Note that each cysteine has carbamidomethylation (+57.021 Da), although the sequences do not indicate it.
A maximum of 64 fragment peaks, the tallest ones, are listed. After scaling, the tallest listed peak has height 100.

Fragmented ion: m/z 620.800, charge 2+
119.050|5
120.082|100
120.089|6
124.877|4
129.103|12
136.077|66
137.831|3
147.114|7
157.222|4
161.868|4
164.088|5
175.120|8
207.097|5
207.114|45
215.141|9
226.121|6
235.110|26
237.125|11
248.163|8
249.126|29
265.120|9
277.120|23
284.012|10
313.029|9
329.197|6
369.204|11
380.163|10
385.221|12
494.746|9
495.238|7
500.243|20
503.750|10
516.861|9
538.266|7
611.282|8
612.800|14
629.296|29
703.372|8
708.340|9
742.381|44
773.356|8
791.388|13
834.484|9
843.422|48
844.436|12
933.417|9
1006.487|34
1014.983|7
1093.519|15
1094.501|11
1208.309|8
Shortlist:
1) FSYTLEDHTK (0.99)
Elemental formula: C56H81N13O19
Theoretical neutral mass: 1239.5772 Da
Explained intensity: 67%
From protein: Kelch-like ECH-associated protein 1 (KEAP1, Q14145)
Species: Homo sapiens
Residues whose order the peaks leave open: E6-D7
Fragment assignments: 120.082 [imm F]; 136.077 [imm Y]; 843.422 [y7]; 207.114 [a2]; 742.381 [y6]; 1006.487 [y8]; 629.296 [y5]; 235.110 [b2]; 1093.519 [y9]; 385.221 [y3]; 129.103 [y1-18]; 237.125 [internal YT-28]; 1094.501 [b9]; 503.750 [y8^2]; 380.163 [b3-18]; 494.746 [y8-18^2]; 215.141 [internal TL]; 265.120 [internal YT]; 611.282 [y5-18]; 248.163 [y2]; 147.114 [y1]; 538.266 [y9-18^2]; 495.238 [y8-17^2]

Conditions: In terms of species, the sample is from Homo sapiens. Fragmentation = HCD.